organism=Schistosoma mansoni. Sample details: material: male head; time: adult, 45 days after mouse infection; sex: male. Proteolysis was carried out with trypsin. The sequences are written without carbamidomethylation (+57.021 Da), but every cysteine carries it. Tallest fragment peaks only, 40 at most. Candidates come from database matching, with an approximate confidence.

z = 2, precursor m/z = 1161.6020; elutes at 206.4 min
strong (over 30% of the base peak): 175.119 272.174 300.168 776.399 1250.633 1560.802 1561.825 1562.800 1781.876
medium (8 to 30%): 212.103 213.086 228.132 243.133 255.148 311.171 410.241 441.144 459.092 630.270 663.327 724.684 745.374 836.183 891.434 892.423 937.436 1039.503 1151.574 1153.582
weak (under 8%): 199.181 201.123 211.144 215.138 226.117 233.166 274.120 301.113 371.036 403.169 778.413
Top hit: WLIEGYPNVVLFDIGSSAWR [0.90]
PTMs: none
Intensity explained: 50%
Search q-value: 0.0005
Source protein: Glycogen [starch] synthase (A0A3Q0KCW2)
Residues: 114-133
Observed mass: 2321.189 Da
Peaks accounted for: 175.119 y1, 663.327 y6, 776.399 y7, 891.434 y8, 1151.574 y10, 1250.633 y11, 1560.802 y14, 300.168 b2, 1153.582 b10-H2O, 272.174 a2, 212.103 internal-PN, 215.138 internal-IE-CO, 243.133 internal-IE, 311.171 internal-PNV